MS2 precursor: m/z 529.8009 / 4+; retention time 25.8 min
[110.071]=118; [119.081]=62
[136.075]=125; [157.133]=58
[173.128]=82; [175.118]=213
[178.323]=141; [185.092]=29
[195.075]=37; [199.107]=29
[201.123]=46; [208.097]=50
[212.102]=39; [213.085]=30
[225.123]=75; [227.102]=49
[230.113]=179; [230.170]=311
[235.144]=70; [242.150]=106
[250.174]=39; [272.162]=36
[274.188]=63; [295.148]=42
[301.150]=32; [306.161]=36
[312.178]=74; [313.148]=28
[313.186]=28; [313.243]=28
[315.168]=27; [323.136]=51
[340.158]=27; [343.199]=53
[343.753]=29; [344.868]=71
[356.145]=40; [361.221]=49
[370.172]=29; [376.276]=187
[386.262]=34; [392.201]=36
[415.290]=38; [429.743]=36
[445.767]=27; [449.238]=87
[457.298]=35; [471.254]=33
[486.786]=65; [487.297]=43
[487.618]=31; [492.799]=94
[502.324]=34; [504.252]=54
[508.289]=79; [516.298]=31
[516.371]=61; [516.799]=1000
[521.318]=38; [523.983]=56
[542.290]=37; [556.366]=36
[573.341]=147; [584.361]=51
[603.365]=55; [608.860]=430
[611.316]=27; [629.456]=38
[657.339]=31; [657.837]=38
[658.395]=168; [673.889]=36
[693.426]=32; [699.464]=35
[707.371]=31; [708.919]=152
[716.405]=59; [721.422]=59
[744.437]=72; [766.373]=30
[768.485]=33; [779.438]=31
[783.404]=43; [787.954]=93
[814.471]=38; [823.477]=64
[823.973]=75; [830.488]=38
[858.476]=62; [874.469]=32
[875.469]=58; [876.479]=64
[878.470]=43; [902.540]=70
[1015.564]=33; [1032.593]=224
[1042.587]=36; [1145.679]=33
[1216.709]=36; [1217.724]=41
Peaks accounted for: immonium H (110.071), internal TV-CO (173.128), y(1) (175.118), internal TV (201.123), internal QT-H2O (212.102), y(3)++ (225.123), internal QT (230.113), cleaved tag (230.170), b(2) (242.150), internal ATV (272.162), y(2)-NH3 (295.148), internal TQA (301.150), y(2) (312.178), b(3) (343.199), y(6)+++ (344.868), y(3) (449.238), b(4) (471.254), y(6)-NH3++ (508.289), y(6)++ (516.799), b(5) (542.290), y(7)++ (573.341), internal PK(+229.16)E (584.361), y(8)++ (608.860), b(6)-H2O (611.316), y(9)++ (658.395), y(10)++ (708.919), internal PK(+229.16)EH (721.422), y(11)++ (744.437), y(12)-NH3++ (779.438), b(8)-H2O (783.404), y(12)++ (787.954), y(13)-H2O++ (814.471), y(13)++ (823.477), y(13)++ iso1 (823.973), internal PK(+229.16)EHH (858.476), y(6)-NH3 (1015.564), y(6) (1032.593), y(7) (1145.679), y(8) (1216.709)
Best match: LQTQASATVAIPK(+229.16)EHHR
Reliability: 99%
Mods: a TMT 6/10/11-plex tag on K13 | Monoisotopic mass: 2115.1752 Da | Precursor error: -0.3 ppm | Bond coverage: 13 of 16 | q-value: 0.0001 | From protein: Vigilin (HDLBP, Q00341) | Organism: Homo sapiens | Order taken from the database: L1-Q2, P12-E14

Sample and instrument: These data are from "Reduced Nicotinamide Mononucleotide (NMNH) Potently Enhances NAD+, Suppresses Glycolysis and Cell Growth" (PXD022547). Organism of origin: Homo sapiens. Conditions of this sample: material: cultured cells. Proteins were proteolysed with trypsin. The spectra come from Orbitrap Fusion Lumos, and fragmentation was by HCD.